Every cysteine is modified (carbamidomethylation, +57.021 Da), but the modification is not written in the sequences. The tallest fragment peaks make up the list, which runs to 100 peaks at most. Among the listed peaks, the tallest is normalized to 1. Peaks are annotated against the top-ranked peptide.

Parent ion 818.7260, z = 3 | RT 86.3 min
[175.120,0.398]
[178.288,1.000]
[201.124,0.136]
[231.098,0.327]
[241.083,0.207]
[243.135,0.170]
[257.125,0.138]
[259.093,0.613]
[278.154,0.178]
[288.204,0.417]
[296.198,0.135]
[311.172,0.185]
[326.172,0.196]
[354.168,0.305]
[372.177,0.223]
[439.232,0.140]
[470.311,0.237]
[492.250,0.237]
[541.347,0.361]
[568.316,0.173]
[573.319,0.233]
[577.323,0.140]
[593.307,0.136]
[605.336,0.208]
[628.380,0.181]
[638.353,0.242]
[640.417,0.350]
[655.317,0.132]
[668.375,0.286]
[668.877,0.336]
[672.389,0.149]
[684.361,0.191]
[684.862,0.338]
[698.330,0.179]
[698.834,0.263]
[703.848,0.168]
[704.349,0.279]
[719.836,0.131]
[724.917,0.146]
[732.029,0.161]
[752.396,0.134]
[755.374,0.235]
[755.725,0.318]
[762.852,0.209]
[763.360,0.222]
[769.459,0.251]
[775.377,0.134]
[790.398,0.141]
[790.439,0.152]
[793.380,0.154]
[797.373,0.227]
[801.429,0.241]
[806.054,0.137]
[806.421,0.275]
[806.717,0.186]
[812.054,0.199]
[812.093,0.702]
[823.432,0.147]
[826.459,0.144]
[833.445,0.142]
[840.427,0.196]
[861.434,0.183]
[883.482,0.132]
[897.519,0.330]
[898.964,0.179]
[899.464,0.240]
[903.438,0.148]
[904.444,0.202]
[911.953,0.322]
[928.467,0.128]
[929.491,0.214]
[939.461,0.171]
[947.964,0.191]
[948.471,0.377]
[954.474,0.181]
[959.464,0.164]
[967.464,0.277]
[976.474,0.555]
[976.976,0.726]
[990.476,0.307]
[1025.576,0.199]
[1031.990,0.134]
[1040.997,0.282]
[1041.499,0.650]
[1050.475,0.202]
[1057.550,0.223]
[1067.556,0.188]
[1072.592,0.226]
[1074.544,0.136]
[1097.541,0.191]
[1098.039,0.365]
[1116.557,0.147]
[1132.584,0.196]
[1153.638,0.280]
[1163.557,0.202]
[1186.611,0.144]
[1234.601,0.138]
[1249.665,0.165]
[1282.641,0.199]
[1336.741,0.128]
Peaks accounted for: y1 (175.120), y6 (628.380), y8 (903.438), y9 (1050.475), y10 (1163.557), y11 (1234.601), b2 (243.135)
Top candidate: ELDGLSYEEIAAIM(ox)DCPVGTVR (90%)
PTMs: oxidation on M14
Elemental formula: C104H168N26O38S2
Backbone bonds with an ion: 7 of 21
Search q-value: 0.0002
Protein match: ECF RNA polymerase sigma-E factor (rpoE, P0AGB8)
Position in protein: 150-171
Neutral mass: 2453.156 Da
Residues the ladder does not order: E1-L2, D3-A11, D15-C16, P17-V21

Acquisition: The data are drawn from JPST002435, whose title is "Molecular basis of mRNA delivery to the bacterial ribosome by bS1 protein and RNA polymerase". Species of origin: Escherichia coli. The protease used was trypsin. How were the spectra acquired? On Orbitrap Fusion Lumos, using HCD.